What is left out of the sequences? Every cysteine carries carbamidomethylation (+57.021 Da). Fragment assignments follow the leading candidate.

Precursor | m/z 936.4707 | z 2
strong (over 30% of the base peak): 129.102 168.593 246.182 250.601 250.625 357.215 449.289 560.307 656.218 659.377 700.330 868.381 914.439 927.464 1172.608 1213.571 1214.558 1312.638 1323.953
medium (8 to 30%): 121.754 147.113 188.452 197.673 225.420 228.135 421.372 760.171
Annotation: y1-H2O = 129.102, y1 = 147.113, y2 = 246.182, y3-H2O = 357.215, y5 = 560.307, y6 = 659.377, b6 = 700.330, p-H2O++ = 927.464, y11 = 1172.608, b11 = 1213.571, b12 = 1312.638
Call: EIRDADVDGLEVGQEVK
Confidence: 90%
Chemical formula: C78H130N22O31; Mass error: -0.2 ppm; Bond coverage: 5 of 16

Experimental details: The digesting enzyme was trypsin. Instrument: Q Exactive HF (fragmentation by HCD).